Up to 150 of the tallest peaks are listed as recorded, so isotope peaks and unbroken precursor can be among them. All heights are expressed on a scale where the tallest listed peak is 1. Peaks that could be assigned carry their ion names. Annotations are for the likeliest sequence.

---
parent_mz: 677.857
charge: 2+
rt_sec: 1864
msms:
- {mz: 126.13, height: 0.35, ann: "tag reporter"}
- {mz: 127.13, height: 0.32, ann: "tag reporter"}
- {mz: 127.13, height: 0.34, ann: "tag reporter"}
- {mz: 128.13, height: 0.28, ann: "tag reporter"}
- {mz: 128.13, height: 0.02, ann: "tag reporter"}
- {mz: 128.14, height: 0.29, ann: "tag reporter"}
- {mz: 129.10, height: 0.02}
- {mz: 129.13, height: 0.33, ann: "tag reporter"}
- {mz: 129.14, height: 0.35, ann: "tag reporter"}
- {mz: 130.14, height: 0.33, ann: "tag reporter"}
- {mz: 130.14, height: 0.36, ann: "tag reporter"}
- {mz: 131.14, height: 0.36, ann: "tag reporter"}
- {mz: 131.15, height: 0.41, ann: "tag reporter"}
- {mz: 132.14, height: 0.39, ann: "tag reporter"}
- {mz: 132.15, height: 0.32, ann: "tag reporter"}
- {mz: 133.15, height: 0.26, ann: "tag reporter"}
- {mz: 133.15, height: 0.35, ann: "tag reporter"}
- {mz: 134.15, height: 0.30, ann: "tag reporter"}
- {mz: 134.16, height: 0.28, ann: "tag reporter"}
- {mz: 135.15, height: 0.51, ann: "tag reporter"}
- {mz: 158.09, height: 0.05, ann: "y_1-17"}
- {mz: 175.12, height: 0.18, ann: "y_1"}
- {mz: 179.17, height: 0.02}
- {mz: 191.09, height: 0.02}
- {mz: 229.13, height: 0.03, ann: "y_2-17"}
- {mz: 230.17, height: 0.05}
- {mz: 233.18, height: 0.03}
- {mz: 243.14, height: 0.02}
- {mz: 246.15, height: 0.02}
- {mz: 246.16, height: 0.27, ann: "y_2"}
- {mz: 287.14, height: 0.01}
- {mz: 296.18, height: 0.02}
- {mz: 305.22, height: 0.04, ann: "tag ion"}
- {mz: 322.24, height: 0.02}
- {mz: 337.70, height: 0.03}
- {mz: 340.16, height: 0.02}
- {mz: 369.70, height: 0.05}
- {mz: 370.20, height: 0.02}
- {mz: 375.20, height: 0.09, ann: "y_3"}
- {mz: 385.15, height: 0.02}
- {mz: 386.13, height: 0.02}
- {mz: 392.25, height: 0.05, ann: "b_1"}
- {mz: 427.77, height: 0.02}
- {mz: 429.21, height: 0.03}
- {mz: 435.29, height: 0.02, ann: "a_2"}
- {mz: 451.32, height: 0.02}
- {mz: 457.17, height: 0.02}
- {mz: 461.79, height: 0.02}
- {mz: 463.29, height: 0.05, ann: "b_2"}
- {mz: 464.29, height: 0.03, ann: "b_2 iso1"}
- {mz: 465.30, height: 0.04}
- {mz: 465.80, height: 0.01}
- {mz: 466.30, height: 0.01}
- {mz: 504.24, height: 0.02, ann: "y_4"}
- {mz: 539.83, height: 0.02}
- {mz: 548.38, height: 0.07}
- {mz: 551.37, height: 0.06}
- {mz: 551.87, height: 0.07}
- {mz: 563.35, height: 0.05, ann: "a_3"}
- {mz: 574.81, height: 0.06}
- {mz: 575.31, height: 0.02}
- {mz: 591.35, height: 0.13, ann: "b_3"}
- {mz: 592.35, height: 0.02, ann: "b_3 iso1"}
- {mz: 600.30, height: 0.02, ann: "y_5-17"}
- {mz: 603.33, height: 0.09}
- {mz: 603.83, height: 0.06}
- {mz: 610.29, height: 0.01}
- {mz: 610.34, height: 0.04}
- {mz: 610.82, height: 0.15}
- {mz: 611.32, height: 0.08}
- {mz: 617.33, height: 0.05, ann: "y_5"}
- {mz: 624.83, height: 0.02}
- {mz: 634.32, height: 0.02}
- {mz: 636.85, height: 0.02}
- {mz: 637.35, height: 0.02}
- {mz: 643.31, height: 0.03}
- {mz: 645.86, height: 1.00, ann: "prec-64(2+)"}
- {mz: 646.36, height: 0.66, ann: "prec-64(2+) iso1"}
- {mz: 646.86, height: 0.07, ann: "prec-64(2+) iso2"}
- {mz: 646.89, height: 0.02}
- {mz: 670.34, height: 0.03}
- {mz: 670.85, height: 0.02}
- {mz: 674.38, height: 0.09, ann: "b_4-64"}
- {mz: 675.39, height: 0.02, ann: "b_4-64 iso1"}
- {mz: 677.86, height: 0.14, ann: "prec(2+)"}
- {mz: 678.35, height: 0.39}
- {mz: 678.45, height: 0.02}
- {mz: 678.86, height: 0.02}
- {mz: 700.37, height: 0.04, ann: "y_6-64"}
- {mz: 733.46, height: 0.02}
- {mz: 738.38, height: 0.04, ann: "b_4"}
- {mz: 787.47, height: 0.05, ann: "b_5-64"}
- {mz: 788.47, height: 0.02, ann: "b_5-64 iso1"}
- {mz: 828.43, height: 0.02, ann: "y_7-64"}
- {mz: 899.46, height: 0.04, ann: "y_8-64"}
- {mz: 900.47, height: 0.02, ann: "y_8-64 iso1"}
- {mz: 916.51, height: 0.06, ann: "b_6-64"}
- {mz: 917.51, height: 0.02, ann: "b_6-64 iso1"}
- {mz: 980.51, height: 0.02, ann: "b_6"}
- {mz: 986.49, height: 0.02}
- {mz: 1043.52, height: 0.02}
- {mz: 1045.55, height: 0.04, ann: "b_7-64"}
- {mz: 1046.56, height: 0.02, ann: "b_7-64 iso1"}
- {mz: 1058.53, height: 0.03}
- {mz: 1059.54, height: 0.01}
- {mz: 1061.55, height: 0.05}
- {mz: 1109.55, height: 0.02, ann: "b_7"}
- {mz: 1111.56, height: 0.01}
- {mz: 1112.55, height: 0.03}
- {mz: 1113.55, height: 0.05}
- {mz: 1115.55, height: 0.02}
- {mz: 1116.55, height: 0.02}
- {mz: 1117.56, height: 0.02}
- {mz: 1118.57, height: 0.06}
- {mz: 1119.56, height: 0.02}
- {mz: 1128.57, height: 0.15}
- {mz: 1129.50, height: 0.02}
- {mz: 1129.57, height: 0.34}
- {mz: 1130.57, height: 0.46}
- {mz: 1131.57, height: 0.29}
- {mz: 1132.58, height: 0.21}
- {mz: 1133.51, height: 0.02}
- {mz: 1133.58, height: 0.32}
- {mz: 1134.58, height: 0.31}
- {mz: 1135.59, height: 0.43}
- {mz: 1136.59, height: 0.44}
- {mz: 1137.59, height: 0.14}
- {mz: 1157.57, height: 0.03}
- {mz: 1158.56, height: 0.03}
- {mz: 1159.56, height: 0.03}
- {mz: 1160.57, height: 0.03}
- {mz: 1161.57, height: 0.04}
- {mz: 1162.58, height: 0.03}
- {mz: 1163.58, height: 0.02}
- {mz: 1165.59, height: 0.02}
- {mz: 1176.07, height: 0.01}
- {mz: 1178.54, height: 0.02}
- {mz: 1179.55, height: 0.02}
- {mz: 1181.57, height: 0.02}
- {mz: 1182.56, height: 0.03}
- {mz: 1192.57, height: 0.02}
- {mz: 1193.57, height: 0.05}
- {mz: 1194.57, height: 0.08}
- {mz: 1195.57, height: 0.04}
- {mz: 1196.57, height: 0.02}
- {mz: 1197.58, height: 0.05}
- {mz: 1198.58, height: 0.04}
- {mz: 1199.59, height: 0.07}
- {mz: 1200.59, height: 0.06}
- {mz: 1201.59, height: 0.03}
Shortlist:
#1 [TMTpro]-SAQM[Oxidation]LEEAR	very strong, 99%
Matched intensity: 61%
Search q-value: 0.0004
Protein's organism: Mus musculus
Neutral mass: 1353.699 Da
Order taken from the database: none

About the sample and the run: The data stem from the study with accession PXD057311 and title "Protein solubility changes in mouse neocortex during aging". The analysed material came from Mus musculus. Recorded for this sample: run type: fraction series; material: neocortex; fraction: basic pH fraction 30. Digestion was done with trypsin. Instrument and fragmentation method: Orbitrap Exploris 480, HCD.